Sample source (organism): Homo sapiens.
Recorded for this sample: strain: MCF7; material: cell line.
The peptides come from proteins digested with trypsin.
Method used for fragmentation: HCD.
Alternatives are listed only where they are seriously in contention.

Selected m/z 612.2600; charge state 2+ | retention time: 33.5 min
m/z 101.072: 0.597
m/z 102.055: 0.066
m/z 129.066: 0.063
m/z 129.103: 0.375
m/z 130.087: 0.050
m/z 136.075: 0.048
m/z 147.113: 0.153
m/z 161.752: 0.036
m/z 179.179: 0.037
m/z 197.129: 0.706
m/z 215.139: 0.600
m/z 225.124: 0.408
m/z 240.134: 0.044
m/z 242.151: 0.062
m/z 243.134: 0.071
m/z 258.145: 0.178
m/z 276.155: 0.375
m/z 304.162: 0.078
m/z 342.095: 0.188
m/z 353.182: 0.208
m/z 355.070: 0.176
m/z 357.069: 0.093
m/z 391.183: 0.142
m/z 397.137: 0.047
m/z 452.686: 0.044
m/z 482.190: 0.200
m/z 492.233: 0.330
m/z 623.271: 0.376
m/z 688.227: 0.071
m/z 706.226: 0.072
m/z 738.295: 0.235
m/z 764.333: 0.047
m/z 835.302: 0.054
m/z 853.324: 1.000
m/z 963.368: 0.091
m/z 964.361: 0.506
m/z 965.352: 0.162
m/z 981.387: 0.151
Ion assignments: 101.072 (immonium Q); 102.055 (a1); 129.103 (y1-18); 130.087 (y1-17); 147.113 (y1); 215.139 (a2); 225.124 (b2-18); 242.151 (LQ internal); 243.134 (b2); 258.145 (y2-18); 276.155 (y2); 353.182 (b3-18); 391.183 (y3); 482.190 (y8-18^2); 492.233 (y4); 623.271 (y5); 738.295 (y6); 853.324 (y7); 963.368 (y8-18); 964.361 (y8-17); 981.387 (y8)
Candidate sequences:
  ELQN[+0.9840]DMTDEK (confident)
Calculated mass: 1222.5023 Da
Cleavages seen: 8 of 9
Organism: Homo sapiens
Neutral mass: 1222.505 Da
Residues the ladder does not order: E1-L2